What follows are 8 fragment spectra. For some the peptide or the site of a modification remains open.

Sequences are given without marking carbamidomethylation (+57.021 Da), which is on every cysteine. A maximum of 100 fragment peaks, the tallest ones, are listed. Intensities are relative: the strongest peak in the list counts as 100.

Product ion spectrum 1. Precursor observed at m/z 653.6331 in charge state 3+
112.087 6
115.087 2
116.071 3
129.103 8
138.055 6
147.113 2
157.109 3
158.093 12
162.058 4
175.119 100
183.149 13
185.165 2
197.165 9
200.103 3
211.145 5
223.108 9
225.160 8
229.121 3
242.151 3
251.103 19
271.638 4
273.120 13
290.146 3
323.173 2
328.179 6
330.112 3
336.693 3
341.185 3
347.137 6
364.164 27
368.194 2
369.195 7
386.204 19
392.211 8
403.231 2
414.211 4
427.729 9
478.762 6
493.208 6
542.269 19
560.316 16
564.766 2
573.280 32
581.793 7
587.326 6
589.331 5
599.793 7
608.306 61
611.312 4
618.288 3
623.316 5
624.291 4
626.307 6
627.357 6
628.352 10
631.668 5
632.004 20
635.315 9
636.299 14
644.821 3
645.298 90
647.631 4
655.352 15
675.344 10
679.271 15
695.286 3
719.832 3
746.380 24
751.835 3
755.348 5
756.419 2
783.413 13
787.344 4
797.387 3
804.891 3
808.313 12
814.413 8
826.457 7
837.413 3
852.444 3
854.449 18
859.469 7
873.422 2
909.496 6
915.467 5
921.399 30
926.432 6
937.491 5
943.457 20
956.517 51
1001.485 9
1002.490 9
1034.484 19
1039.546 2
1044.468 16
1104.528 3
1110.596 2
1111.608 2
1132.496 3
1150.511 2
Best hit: no confident match
Measured neutral mass: 1957.877 Da

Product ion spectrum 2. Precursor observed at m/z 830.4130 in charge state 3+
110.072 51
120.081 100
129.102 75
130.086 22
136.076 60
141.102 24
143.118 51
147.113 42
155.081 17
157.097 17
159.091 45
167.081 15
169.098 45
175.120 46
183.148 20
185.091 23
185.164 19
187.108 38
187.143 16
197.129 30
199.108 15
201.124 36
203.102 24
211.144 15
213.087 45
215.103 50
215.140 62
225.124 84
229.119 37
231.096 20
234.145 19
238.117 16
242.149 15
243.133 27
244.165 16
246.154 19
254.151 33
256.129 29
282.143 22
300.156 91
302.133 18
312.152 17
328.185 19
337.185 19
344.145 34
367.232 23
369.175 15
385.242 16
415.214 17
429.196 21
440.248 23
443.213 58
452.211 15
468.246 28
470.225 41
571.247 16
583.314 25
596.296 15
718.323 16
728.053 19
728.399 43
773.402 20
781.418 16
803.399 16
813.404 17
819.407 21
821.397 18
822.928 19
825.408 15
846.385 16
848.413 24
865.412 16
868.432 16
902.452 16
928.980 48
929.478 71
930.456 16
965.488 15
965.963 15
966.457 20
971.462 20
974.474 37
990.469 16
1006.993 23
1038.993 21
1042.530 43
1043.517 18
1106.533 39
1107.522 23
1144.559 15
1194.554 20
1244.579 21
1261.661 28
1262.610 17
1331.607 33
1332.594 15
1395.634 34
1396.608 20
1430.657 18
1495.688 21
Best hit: ELGIPASVDLVSSDPSHM[Oxidation]VASFSK
Estimated probability: 0.40
Close rivals: something else [0.60]
Measured neutral mass: 2488.217 Da
Fragment matches: 110.072: imm. H, 120.081: imm. F, 129.102: y(1)-18, 130.086: y(1)-17, 147.113: y(1), 215.140: a(2), 225.124: b(2)-18, 234.145: y(2), 238.117: PAS-18 internal, 243.133: b(2), 256.129: PAS internal, 282.143: b(3)-18, 300.156: b(3), 302.133: SVD internal, 328.185: VDL internal, 468.246: y(4), 470.225: PASVD internal, 583.314: PASVDL internal, 990.469: y(19)(2+), 1038.993: y(20)(2+), 1042.530: y(10)-64, 1106.533: y(10), 1395.634: y(13)

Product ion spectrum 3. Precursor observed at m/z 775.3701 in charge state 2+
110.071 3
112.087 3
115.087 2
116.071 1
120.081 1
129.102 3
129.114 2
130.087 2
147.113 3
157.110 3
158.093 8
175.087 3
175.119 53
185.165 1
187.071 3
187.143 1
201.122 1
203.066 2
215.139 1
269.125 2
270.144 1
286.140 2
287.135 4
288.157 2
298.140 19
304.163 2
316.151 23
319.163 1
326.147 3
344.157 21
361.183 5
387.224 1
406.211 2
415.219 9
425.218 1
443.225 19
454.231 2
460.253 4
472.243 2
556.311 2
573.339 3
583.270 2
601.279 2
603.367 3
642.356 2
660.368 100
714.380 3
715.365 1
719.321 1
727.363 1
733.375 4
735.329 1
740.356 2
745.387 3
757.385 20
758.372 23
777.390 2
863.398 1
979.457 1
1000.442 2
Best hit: ITSTFHQDVDGW[Oxidation]K
Estimated probability: 0.35
Close rivals: something else [0.65]
Measured neutral mass: 1548.726 Da
Fragment matches: 110.071: imm. H, 120.081: imm. F, 129.102: y(1)-18, 130.087: y(1)-17, 147.113: y(1), 187.143: a(2), 215.139: b(2), 406.211: y(3), 601.279: b(11)(2+), 735.329: y(6), 863.398: y(7), 1000.442: y(8)

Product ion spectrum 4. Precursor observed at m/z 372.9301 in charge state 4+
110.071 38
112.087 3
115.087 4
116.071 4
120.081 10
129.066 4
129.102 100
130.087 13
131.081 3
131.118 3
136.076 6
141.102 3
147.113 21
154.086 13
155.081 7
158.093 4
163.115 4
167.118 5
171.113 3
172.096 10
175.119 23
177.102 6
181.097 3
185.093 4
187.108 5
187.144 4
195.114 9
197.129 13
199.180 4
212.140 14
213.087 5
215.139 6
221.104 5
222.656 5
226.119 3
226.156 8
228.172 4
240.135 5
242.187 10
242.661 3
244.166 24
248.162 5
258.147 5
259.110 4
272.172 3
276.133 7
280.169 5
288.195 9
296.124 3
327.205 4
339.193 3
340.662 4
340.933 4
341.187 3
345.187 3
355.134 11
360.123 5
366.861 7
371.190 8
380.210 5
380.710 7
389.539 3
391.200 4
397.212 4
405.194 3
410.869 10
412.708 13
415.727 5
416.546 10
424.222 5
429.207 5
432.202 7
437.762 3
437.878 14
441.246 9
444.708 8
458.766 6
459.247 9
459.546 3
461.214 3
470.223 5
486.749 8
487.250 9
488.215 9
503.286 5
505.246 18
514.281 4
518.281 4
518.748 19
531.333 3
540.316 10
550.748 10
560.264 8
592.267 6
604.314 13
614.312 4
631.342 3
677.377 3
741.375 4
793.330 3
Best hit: LKM[Oxidation]PDM[Dioxidation]HVNMPK
Estimated probability: 0.15
Close rivals: LKM[Oxidation]PDMHVNM[Dioxidation]PK [0.10]; something else [0.75]
Measured neutral mass: 1487.691 Da
Fragment matches (top candidate): 110.071: imm. H, 129.102: y(1)-18, 130.087: y(1)-17, 147.113: y(1), 195.114: b(3)(2+), 226.156: y(2)-18, 242.187: b(2), 244.166: y(2), 444.708: y(7)(2+), 550.748: y(9)(2+)

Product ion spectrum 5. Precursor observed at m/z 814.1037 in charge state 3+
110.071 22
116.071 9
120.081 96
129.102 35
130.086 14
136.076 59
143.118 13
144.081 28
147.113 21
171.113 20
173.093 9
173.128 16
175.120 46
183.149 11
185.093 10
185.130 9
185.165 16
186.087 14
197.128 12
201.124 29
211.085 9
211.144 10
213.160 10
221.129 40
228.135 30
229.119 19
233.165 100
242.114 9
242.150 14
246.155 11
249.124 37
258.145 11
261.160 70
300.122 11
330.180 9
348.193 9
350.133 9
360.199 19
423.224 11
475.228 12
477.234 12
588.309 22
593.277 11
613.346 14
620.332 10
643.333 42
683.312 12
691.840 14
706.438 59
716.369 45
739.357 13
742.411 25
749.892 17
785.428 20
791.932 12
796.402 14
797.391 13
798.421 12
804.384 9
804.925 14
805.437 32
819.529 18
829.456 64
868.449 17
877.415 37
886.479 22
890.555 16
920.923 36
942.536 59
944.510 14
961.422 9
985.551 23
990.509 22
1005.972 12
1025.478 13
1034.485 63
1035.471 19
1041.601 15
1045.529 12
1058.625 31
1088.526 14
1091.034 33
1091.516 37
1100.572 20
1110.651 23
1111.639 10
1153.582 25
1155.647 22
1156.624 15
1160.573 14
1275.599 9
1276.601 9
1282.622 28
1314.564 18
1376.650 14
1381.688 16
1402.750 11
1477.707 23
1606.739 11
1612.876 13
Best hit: NVGVVDANVAAQSGVALSRAHFEK at M+1
Estimated probability: 0.35
Close rivals: LSEDRLARPEPLNTTSGSPSRR at M+1 [0.15]; something else [0.50]
Measured neutral mass: 2439.289 Da (M+1 peak)
Fragment matches (top candidate): 110.071: imm. H, 120.081: imm. F, 129.102: y(1)-18, 130.086: y(1)-17, 147.113: y(1), 258.145: y(2)-18, 423.224: y(3), 868.449: b(9), 1282.622: b(14), 1381.688: b(15)

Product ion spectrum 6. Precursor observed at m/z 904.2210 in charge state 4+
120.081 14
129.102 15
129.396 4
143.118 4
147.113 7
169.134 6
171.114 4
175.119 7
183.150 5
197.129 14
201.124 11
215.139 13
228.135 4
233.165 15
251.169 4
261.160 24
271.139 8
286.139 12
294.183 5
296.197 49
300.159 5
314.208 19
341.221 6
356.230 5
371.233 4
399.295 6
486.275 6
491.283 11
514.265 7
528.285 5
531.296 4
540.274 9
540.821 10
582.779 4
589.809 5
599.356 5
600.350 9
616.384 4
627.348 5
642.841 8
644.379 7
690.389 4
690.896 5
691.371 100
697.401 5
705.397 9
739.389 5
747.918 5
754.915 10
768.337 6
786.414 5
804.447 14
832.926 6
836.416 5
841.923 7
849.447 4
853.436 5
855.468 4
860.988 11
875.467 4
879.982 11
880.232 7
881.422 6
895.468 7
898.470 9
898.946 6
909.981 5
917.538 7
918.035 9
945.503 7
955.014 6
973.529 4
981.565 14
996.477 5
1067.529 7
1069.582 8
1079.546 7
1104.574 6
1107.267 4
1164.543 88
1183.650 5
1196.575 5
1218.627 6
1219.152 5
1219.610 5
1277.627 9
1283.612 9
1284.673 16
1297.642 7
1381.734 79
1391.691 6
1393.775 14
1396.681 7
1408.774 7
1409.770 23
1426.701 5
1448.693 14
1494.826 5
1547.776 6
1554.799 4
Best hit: VPLFIRPEDDDEKQLLVEAIDVPAGTAT[Phospho]LGRR
Estimated probability: 0.45
Close rivals: VPLFIRPEDDDEKQLLVEAIDVPAGT[Phospho]ATLGRR [0.40]; something else [0.15]
Protein's organism: Homo sapiens
Measured neutral mass: 3612.855 Da
Fragment matches (top candidate): 120.081: imm. F, 169.134: a(2), 175.119: y(1), 197.129: b(2), 251.169: y(4)(2+), 300.159: VEA internal, 491.283: y(10)-98(2+), 540.274: y(10)(2+), 540.821: y(11)-98(2+), 589.809: y(11)(2+), 690.389: y(14)-98(2+), 690.896: y(14)-98(2+) isotope, 739.389: y(14)(2+), 754.915: y(15)-98(2+), 804.447: y(16)-98(2+), 832.926: b(14)-18(2+), 836.416: y(7)-18, 841.923: b(14)(2+), 853.436: y(16)(2+), 860.988: y(17)-98(2+), 898.470: b(15)(2+), 909.981: y(17)(2+), 917.538: y(18)-98(2+), 918.035: y(18)-98(2+) isotope, 955.014: b(16)(2+), 981.565: y(10)-98, 1079.546: y(10), 1104.574: b(19)(2+), 1218.627: b(21)(2+), 1297.642: b(11), 1426.701: b(12), 1554.799: b(13)

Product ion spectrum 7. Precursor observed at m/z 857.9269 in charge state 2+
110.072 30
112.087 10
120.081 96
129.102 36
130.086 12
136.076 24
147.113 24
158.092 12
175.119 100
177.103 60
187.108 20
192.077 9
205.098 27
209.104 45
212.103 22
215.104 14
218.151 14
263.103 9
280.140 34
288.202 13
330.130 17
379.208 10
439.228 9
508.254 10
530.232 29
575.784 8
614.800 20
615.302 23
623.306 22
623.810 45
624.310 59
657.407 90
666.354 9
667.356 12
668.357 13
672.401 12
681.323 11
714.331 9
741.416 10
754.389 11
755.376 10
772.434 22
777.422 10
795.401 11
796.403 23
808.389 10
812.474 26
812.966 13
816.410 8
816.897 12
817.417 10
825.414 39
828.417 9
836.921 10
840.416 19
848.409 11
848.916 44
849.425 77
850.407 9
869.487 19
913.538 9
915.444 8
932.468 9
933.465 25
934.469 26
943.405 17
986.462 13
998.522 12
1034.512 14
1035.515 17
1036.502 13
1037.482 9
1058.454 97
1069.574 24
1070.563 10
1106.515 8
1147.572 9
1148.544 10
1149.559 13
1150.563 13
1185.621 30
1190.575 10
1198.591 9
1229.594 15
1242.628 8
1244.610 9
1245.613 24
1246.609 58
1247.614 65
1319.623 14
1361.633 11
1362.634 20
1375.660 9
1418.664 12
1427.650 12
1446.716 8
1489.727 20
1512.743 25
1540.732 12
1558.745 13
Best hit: AHAVEGQVEDVVGNLR with a sodium ion in place of a proton (+21.982 Da); the site is not settled
Estimated probability: 0.90
Close rivals: none in contention
Protein's organism: Homo sapiens
Measured neutral mass: 1713.839 Da
Fragment matches: 110.072: imm. H, 112.087: imm. R-17, 158.092: y(1)-17, 175.119: y(1), 209.104: b(2), 280.140: b(3), 288.202: y(2), 379.208: b(4), 508.254: b(5), 575.784: y(10)(2+), 657.407: y(6), 714.331: b(14)(2+), 772.434: y(7), 848.916: p-18(2+), 849.425: p-17(2+), 1058.454: b(10), 1150.563: y(10), 1190.575: y(11)-17, 1319.623: y(12)-17, 1418.664: y(13)-17, 1427.650: b(14), 1489.727: y(14)-17, 1512.743: a(15), 1540.732: b(15)

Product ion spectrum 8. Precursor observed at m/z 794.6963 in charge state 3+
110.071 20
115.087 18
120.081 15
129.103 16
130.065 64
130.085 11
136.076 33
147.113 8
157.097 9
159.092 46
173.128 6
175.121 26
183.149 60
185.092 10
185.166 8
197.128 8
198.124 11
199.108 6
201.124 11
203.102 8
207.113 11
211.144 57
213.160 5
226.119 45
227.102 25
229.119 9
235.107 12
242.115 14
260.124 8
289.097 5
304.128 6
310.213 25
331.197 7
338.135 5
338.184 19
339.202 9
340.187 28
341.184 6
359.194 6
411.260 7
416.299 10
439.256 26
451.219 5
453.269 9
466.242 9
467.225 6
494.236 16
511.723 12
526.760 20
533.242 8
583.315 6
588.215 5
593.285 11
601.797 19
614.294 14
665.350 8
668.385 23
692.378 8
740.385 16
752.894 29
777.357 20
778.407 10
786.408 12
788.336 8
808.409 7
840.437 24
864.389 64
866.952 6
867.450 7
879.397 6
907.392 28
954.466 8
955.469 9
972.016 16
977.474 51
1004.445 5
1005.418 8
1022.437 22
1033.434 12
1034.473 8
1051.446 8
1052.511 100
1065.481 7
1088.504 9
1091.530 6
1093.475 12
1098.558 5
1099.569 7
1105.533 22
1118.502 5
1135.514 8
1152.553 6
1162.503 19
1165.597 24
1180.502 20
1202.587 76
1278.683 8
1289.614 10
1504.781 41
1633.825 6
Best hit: LNEHPSNN[Deamidated]WSPQLSYFEYR
Estimated probability: 0.55
Close rivals: LNEHPSN[Deamidated]NWSPQLSYFEYR [0.35]; LN[Deamidated]EHPSNNWSPQLSYFEYR [0.10]
Protein's organism: Homo sapiens
Measured neutral mass: 2381.067 Da
Fragment matches (top candidate): 110.071: imm. H, 120.081: imm. F, 136.076: imm. Y, 159.092: imm. W, 175.121: y(1), 338.184: y(2), 339.202: PQL internal, 466.242: a(4), 467.225: y(3), 494.236: b(4), 593.285: y(9)-17(2+), 601.797: y(9)(2+), 614.294: y(4), 777.357: y(5), 864.389: y(6), 879.397: a(8), 907.392: b(8), 977.474: y(7), 1004.445: y(16)-18(2+), 1065.481: a(9), 1088.504: y(8)-17, 1093.475: b(9), 1105.533: y(8), 1162.503: b(10)-18, 1180.502: b(10), 1202.587: y(9), 1289.614: y(10)

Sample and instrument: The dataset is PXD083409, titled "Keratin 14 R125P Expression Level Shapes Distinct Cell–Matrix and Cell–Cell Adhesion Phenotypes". The sample derives from Homo sapiens. The sample: material: integrin adhesion complexes from keratinocytes; time: 72 h culture; extract: DTBP-crosslinked integrin adhesion complex isolation, in-gel trypsin digestion. Enzymatic digestion was performed using trypsin. The instrument used was Q Exactive HF.